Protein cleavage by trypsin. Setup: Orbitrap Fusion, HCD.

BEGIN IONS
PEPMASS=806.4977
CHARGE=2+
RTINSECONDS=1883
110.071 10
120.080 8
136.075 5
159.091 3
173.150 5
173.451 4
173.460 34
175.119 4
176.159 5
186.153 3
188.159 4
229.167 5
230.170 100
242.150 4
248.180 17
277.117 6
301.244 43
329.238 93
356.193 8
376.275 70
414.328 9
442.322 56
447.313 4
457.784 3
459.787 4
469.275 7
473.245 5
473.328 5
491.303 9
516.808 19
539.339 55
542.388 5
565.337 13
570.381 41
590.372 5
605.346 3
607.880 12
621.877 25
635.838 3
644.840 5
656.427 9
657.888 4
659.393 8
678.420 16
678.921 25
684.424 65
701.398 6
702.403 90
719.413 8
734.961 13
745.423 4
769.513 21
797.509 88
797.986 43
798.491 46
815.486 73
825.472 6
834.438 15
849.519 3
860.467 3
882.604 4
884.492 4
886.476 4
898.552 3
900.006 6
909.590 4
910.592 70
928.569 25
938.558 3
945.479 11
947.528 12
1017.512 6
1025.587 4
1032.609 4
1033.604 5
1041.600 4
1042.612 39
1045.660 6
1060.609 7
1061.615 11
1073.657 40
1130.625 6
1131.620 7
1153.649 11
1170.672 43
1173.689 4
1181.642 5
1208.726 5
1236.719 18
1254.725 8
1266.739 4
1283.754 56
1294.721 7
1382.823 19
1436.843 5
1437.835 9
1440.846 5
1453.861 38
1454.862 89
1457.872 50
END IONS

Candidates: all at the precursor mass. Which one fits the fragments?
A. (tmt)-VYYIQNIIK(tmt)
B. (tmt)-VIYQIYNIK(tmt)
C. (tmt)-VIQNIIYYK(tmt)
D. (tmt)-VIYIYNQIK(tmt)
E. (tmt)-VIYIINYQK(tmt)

C, which is (tmt)-VIQNIIYYK(tmt).

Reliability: very strong
Identified fragments: {"intact tag": 230.170, "b1": 329.238, "y3": 702.403, "b5": 797.509, "y4": 815.486, "b6": 910.592, "y1": 376.275, "b4": 684.424, "y8": 1283.754, "b2": 442.322, "y2": 539.339, "parent-NH3++ M+1": 798.491, "a1": 301.244, "y7": 1170.672, "parent-NH3++": 797.986, "b3": 570.381, "b7": 1073.657, "y6": 1042.612, "y5": 928.569, "a5": 769.513, "b8": 1236.719, "y7-NH3": 1153.649, "a2": 414.328, "a4": 656.427, "internal IQN": 356.193, "internal IQNI": 469.275, "a7": 1045.660, "a3": 542.388, "a8": 1208.726, "immonium Y": 136.075, "y8-NH3": 1266.739, "y6-NH3": 1025.587, "internal IQ": 242.150}